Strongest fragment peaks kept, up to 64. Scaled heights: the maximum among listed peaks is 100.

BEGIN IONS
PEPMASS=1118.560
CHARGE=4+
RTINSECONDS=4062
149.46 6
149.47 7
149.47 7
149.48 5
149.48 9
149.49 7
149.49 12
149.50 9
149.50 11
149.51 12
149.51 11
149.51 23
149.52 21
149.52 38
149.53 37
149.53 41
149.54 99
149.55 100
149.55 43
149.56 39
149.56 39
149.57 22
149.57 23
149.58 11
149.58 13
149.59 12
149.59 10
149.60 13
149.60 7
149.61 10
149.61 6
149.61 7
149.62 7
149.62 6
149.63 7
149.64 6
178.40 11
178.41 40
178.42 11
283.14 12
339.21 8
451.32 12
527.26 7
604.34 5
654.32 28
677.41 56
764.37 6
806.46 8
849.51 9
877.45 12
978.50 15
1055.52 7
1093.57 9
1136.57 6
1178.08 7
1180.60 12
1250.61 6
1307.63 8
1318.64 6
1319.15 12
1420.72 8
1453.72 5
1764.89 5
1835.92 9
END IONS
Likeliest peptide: (tmtpro)-NGQC(cam)LTGTNGISSGLAPGQPFPSSQGSLC(cam)ISGTEEPEK(tmtpro)
Match confidence: highly likely
Modified residues: a TMTpro tag on the N-terminus, carbamidomethylation on C4, carbamidomethylation on C29 and a TMTpro tag on K38
Molecular formula: C176[13C]14H306N48[15N]4O67S2
Monoisotopic mass: 4470.1928 Da
Intensity explained: 20%
Backbone bonds with an ion: 17 of 37
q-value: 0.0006
Precursor neutral mass: 4470.211 Da
Peak annotations: 451.32 y(1)+, 677.41 y(3)+, 339.21 y(3)++, 806.46 y(4)+, 1093.57 y(7)+, 1180.60 y(8)+, 1453.72 y(10)+, 1055.52 y(17)++, 1318.64 y(22)++, 604.34 b(3)+, 764.37 b(4)+, 877.45 b(5)+, 978.50 b(6)+, 1136.57 b(8)+, 1250.61 b(9)+, 1307.63 b(10)+, 1420.72 b(11)+, 1764.89 b(15)+, 1835.92 b(16)+, 1319.15 y(22)++ M+1

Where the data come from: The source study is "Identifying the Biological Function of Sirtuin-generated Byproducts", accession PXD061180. The sample originates from Homo sapiens. Sample conditions: strain: HCT116; material: cell lysate; extract: soluble fraction after 48-58 °C heat gradient; multiplexed treatments: water control, O-acetyl-ADP-ribose, ADP-ribose, nicotinamide, NAD, AMP (1 mM each). Digested with trypsin. Instrument: Orbitrap Fusion Lumos, HCD.